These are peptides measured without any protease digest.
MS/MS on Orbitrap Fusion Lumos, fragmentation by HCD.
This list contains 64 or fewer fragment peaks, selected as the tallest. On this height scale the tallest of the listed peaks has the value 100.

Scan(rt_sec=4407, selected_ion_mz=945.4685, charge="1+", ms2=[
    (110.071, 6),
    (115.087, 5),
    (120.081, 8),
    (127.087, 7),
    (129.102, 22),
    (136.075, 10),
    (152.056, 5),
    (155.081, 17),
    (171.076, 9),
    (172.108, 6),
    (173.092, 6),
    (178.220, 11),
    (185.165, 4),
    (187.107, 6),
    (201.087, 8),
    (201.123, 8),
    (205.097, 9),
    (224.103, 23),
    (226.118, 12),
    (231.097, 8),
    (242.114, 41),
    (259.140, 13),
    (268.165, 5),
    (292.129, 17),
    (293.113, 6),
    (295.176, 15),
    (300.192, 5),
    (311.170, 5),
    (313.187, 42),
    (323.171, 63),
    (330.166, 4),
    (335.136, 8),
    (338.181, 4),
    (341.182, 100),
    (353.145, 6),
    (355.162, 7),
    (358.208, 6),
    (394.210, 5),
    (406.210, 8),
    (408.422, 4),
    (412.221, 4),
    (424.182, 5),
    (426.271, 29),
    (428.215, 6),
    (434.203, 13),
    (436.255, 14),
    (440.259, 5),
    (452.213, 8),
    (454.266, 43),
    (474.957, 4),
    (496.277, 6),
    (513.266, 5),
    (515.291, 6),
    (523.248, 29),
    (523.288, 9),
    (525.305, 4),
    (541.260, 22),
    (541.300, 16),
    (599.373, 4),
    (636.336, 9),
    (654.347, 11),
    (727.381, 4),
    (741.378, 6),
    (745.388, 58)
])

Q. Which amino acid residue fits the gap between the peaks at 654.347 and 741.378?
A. Taking the difference yields 87.031, in agreement with serine (S), residue mass 87.032.

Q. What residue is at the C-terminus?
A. The residue is tryptophan (W).

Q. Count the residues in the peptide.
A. It contains 9 residues.

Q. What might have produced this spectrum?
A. AEPGSVISW
P(correct): 99%

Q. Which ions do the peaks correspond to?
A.
m/z 173.092: a(2)
m/z 201.087: b(2)
m/z 205.097: y(1)
m/z 224.103: int PGS-H2O
m/z 242.114: int PGS
m/z 292.129: y(2)
m/z 300.192: int SVI
m/z 341.182: int PGSV
m/z 355.162: b(4)
m/z 424.182: b(5)-H2O
m/z 454.266: int PGSVI
m/z 513.266: a(6)
m/z 523.248: b(6)-H2O
m/z 541.260: b(6)
m/z 541.300: int PGSVIS
m/z 636.336: b(7)-H2O
m/z 654.347: b(7)
m/z 727.381: y(7)-H2O
m/z 741.378: b(8)
m/z 745.388: y(7)

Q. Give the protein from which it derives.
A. Leukocyte immunoglobulin-like receptor subfamily A member 6 (LILRA6, Q6PI73), residues 33 to 41 (not unique: other genes encoding it, 2).